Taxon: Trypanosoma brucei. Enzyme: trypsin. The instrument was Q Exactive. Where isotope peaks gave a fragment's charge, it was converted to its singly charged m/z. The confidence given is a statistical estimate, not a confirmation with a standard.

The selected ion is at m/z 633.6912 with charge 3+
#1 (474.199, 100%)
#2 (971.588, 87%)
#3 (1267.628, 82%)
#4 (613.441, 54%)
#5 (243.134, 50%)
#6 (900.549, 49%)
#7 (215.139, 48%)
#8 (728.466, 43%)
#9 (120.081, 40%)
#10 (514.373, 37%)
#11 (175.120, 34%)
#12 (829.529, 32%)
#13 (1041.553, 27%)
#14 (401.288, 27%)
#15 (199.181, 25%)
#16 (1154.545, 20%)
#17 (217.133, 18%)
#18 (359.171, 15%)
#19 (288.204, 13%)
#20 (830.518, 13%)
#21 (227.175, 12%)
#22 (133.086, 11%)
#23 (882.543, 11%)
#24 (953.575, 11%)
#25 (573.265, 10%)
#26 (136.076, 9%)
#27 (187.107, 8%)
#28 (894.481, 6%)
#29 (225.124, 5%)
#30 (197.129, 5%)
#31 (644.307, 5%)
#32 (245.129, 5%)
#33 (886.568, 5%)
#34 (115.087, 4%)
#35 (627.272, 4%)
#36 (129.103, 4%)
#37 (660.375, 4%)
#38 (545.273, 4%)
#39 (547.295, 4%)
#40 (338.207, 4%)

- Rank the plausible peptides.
  EIIPFNDVAATDVLLLR [99%]

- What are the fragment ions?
  120.08 (imm. F) | 175.12 (y1) | 199.18 (internal II-28) | 215.14 (a2) | 217.13 (internal PF-28) | 225.12 (b2-18) | 227.18 (internal II) | 243.13 (b2) | 245.13 (internal PF) | 288.20 (y2) | 338.21 (b3-18) | 359.17 (internal PFN) | 401.29 (y3) | 474.20 (internal PFND) | 514.37 (y4) | 573.27 (internal PFNDV) | 613.44 (y5) | 644.31 (internal PFNDVA) | 728.47 (y6) | 882.54 (y8-18) | 900.55 (y8) | 953.58 (y9-18) | 971.59 (y9)